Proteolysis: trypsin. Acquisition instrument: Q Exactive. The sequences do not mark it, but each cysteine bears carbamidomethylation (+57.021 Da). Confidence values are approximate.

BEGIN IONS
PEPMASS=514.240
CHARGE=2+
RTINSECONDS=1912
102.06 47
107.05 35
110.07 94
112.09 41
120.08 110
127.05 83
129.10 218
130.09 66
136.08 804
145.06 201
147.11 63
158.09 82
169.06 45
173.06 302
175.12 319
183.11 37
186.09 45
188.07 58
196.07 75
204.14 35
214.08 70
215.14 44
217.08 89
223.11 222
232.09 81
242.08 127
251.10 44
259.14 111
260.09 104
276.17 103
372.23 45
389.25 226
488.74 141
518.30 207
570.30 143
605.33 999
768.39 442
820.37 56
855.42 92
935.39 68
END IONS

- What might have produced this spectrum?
  DGSYSELTR 99%

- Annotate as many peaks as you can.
  102.06 [immonium E] | 112.09 [immonium R-NH3] | 136.08 [immonium Y] | 145.06 [a2] | 158.09 [y1-NH3] | 173.06 [b2] | 175.12 [y1] | 215.14 [int LT] | 217.08 [int SE] | 223.11 [int SY-CO] | 232.09 [a3] | 242.08 [b3-H2O] | 251.10 [int SY] | 259.14 [y2-NH3] | 260.09 [b3] | 276.17 [y2] | 372.23 [y3-NH3] | 389.25 [y3] | 518.30 [y4] | 605.33 [y5] | 768.39 [y6] | 855.42 [y7]

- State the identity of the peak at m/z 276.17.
  It is y2 at m/z 276.17: the last 2 residues (TR), charge 1+.